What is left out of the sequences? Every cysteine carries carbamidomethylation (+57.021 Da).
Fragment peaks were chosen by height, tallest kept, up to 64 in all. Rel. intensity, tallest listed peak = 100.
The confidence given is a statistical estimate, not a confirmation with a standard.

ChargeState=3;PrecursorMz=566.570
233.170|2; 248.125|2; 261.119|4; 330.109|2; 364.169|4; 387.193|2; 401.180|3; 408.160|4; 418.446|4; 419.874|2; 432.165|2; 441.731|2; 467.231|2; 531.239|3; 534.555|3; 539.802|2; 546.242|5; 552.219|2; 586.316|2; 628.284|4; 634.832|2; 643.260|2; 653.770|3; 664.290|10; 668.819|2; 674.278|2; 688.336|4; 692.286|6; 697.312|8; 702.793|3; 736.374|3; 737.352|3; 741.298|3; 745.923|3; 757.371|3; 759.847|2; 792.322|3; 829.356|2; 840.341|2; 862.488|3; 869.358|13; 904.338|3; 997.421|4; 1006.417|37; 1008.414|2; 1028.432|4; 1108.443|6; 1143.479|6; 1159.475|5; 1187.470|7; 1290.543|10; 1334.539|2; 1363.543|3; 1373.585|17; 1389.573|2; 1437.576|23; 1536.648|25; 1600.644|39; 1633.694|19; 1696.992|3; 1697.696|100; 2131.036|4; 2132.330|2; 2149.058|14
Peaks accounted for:
  364.17 y(3)
  697.31 y(5)
  869.36 y(7)
  1006.42 y(8)
  1143.48 y(9)
  1290.54 y(10)
  1437.58 y(11)
  1600.64 y(12)
  261.12 b(2)
  408.16 b(3)
  692.29 b(5)
  1187.47 b(9)
  1334.54 b(10)
  1373.59 y(11)-CH4SO
  1536.65 y(12)-CH4SO
  628.28 b(5)-CH4SO
  674.28 b(5)-H2O
  664.29 a(5)
  1159.48 a(9)
  1697.70 precursor
ID: PYM[Oxidation]FHHGDWFCGK
Match probability: 0.99
Elemental formula: C79H100N20O19S2
Monoisotopic mass: 1696.6915 Da
Share of listed intensity explained: 68%
Bonds covered: 9 of 12
From protein: Sphingomyelin phosphodiesterase 2 (Smpd2, O70572)
Protein positions: 104-116
Species: Mus musculus
Neutral mass: 1696.688 Da
Specificity: one end was not made by the enzyme
Order taken from the database: G7-D8, C11-K13

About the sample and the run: Sample source (organism): Mus musculus. Experimental condition: treatment: proximity-dependent biotinylation of Lima1 interactors; extract: anti-biotin antibody enrichment of biotinylated peptides. Protein digestion was performed with trypsin. Data were collected on timsTOF Pro. Peaks come from MaxQuant's processed lists, in which most multiply charged fragments are given as 1+.